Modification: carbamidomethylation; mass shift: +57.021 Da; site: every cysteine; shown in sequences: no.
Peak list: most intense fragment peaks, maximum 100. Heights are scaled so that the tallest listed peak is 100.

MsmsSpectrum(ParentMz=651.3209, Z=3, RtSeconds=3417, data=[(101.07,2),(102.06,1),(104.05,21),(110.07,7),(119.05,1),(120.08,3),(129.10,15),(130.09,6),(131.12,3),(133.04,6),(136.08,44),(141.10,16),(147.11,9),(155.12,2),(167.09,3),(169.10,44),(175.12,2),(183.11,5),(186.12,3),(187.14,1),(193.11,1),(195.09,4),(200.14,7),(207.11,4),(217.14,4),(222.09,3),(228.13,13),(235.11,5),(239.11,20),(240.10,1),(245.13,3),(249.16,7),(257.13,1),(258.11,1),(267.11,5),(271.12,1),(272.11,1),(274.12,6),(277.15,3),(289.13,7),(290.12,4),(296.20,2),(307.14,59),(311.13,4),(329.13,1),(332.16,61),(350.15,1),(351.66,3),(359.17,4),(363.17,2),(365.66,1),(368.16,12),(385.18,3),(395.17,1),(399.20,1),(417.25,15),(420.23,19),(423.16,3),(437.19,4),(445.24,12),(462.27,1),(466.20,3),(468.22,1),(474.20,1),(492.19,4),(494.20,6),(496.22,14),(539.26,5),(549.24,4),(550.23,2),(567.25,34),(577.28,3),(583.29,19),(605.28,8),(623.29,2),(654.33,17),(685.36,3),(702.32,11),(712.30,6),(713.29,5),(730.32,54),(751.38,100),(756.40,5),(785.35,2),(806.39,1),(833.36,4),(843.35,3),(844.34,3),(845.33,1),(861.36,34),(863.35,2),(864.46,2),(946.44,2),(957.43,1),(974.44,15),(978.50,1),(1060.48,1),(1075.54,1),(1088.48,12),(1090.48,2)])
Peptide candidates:
* THEQAYMLNIPAYICK, firm
Mass error: +3.9 ppm
Matched intensity: 88%
Measured neutral mass: 1950.941 Da
Fragment annotation: 101.07 Imm-Q, 102.06 Imm-E, 104.05 Imm-M, 110.07 Imm-H, 129.10 y1-H2O, 130.09 y1-NH3, 133.04 Imm-C(cam), 136.08 Imm-Y, 141.10 PA-CO internal, 147.11 y1, 169.10 PA internal, 200.14 LN-CO internal, 207.11 AY-CO internal, 217.14 ML-CO internal, 228.13 LN internal, 235.11 AY internal, 239.11 b2, 240.10 b4-NH3++, 245.13 ML internal, 249.16 YI-CO internal, 258.11 EQ internal, 267.11 HE internal, 274.12 IC internal, 277.15 YI internal, 289.13 y2-H2O, 290.12 y2-NH3, 307.14 y2, 332.16 PAY internal, 350.15 b3-H2O, 359.17 MLN internal, 363.17 QAY internal, 365.66 b6++, 368.16 b3, 395.17 HEQ internal, 420.23 y3, 437.19 YIC internal, 445.24 IPAY internal, 466.20 HEQA internal, 468.22 a4, 496.22 b4, 539.26 a5, 549.24 b5-H2O, 550.23 b5-NH3, 567.25 b5, 583.29 y4, 605.28 PAYIC internal, 654.33 y5, 702.32 a6, 712.30 b6-H2O, 713.29 b6-NH3, 730.32 b6, 751.38 y6, 833.36 a7, 843.35 b7-H2O, 861.36 b7, 864.46 y7, 946.44 a8, 974.44 b8, 978.50 y8, 1088.48 b9

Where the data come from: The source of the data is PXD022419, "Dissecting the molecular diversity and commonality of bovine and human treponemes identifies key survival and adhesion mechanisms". Experimental condition: material: cell pellet. Proteolytic enzyme: trypsin. MS instrument: Q Exactive.